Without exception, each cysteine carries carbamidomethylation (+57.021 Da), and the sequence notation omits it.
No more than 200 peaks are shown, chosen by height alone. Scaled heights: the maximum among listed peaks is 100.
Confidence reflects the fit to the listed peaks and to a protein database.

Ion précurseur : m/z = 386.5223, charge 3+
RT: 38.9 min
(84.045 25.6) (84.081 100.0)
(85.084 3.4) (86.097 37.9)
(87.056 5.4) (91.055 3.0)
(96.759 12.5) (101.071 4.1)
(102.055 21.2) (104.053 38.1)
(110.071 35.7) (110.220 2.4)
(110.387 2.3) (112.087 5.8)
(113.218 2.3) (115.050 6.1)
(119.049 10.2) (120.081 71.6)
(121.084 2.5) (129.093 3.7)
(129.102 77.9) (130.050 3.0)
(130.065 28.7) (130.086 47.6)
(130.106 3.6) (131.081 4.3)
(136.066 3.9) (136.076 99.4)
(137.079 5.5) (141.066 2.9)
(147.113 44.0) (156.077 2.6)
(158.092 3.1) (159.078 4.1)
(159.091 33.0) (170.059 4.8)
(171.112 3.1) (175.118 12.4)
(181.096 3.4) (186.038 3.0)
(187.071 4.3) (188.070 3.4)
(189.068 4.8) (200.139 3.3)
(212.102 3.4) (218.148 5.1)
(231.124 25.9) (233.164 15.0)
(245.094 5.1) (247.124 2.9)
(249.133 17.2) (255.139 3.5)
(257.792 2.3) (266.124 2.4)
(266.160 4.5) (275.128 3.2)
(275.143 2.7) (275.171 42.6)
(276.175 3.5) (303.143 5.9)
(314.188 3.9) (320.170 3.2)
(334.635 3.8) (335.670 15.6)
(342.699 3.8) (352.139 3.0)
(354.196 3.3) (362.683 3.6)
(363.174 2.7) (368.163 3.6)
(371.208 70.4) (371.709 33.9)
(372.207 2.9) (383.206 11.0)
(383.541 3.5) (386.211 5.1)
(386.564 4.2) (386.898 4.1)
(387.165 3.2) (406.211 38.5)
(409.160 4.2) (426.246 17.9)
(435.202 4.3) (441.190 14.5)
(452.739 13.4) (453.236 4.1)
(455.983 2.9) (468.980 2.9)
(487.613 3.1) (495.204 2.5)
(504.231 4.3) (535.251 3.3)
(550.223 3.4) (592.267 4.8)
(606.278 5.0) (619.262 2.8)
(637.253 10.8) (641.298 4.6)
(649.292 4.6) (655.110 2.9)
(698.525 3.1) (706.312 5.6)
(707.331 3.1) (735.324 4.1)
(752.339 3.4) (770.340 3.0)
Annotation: 84.08 is imm K-NH3; 129.10 is y1-H2O; 130.09 is y1-NH3; 147.11 is y1; 275.17 is y3; 406.21 is y4; 104.05 is imm M; 110.07 is imm H; 159.09 is imm W; 84.05 is imm E-H2O; 102.06 is imm E; 249.13 is b2-NH3; 303.14 is b6-H2O++; 706.31 is y8; 218.15 is y2; 606.28 is b6-NH3; 592.27 is y6; 649.29 is y7; 266.16 is b2; 735.32 is b7-NH3; 368.16 is b7-NH3++; 276.18 is y3 iso1; 255.14 is b4++; 85.08 is imm K-NH3 iso1; 752.34 is b7; 535.25 is y5; 200.14 is y2-H2O; 275.13 is b5-NH3++
Rank 1: KHWGGGEMGAK, probability 99%
Modifications: none; Molecular formula: C50H76N16O14S; Precursor mass error: +0.3 ppm; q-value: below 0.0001; From protein: 60S ribosomal protein L7a (TRIADDRAFT_37190, B3RP05); Measured neutral mass: 1156.545 Da; Order taken from the database: K1-H2

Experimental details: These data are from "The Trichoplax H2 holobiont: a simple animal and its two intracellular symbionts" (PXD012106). Biological source: Trichoplax sp. H2. Recorded for this sample: material: whole animals. Proteins were proteolysed with trypsin. MS instrument: Q Exactive | fragmentation: HCD.